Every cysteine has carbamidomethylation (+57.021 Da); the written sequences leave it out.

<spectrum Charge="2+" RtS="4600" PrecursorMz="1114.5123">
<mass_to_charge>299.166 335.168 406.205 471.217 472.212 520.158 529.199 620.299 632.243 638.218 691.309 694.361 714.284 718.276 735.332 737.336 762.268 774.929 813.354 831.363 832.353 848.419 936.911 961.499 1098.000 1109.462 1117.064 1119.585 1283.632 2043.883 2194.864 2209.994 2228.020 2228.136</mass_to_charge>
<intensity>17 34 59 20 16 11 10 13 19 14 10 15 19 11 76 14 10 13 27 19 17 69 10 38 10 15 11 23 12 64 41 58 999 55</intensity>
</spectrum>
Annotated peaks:
335.168  y3
406.205  y4
620.299  y6
735.332  y7
848.419  y8
961.499  y9
1119.585  y11
936.911  y17++
2043.883  y19
299.166  b3
471.217  b5
831.363  b8
1109.462  b10
714.284  b7-H2O
813.354  b8-H2O
2228.020  precursor
Top hit: AINGDCTVDYSALIDDVAMGK
Estimated probability: 0.99
Chemical formula: C93H150N24O35S2 | Theoretical neutral mass: 2227.0137 Da | Intensity explained: 81% | Cleavages seen: 12 of 20

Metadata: The protease here was trypsin.